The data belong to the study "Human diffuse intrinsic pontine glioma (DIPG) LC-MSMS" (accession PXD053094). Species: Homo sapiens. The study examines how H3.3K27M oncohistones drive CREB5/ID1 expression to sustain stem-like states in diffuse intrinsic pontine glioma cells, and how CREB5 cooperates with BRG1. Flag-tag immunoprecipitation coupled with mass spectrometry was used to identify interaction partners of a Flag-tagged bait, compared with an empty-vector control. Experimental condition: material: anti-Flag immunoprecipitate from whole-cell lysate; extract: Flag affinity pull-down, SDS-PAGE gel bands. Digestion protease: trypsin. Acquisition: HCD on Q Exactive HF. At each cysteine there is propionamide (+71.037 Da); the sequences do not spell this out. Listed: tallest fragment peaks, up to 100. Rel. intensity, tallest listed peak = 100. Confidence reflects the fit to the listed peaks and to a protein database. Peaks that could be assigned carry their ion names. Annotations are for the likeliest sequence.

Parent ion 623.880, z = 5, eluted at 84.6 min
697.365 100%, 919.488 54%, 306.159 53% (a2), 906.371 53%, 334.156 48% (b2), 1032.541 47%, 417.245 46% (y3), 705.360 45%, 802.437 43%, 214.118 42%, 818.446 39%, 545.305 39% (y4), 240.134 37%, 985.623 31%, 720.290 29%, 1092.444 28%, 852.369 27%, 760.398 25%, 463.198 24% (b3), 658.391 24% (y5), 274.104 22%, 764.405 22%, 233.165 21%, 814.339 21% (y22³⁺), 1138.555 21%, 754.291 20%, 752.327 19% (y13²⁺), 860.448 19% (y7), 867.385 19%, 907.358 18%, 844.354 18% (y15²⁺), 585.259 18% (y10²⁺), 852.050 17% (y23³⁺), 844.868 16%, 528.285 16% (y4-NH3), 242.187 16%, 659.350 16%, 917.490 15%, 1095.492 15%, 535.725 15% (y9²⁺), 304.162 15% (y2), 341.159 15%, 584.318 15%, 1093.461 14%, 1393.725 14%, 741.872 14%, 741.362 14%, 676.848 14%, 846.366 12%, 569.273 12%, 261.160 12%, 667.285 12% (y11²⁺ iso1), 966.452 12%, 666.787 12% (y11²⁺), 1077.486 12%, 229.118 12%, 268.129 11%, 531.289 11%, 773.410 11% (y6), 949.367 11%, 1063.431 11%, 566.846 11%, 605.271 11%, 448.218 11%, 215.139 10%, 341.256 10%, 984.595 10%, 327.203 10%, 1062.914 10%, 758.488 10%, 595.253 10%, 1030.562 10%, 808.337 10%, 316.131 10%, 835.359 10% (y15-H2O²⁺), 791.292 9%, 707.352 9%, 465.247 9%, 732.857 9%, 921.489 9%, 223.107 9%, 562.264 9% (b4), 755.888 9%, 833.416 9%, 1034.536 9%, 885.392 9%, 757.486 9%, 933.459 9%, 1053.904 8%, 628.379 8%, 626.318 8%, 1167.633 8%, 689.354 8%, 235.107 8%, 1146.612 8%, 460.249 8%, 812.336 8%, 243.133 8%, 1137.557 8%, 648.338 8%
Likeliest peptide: FWEVISDEHGIDPSGNYVGDSDLQLER + a calcium ion in place of two protons (+37.947 Da) (site open), 0.90
Precursor neutral mass: 3114.364 Da